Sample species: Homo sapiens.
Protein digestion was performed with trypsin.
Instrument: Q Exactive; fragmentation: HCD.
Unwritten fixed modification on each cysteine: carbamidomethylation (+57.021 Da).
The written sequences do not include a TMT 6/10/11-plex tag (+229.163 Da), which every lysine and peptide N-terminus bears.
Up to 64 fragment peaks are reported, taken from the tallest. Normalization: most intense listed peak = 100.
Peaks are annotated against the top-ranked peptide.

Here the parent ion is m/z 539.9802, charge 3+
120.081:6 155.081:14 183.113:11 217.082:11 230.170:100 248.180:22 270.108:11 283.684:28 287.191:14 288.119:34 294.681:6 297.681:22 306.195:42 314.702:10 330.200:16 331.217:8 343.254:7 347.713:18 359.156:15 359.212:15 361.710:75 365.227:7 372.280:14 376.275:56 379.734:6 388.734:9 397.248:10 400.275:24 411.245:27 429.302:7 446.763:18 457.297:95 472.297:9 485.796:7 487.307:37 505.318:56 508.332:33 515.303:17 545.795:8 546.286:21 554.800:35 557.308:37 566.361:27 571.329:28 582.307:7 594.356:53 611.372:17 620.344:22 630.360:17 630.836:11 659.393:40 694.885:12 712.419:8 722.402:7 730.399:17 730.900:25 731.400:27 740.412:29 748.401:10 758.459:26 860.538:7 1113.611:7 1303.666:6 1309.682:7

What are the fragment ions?
376.275 is y1; 505.318 is y2; 620.344 is y3; 748.401 is y4; 630.360 is y8^2+; 359.212 is b1; 472.297 is b2; 314.702 is b3^2+; 1113.611 is b7; 557.308 is b7^2+; 487.307 is y2-H2O; 730.399 is y4-H2O; 611.372 is b3-NH3; 740.412 is b4-NH3; 331.217 is a1; 230.170 is whole tag

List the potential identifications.
ELRELQDEK
Chance of being right: 0.99

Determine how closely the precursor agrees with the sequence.
Theoretical m/z = 539.9786, thus error = +3.0 ppm.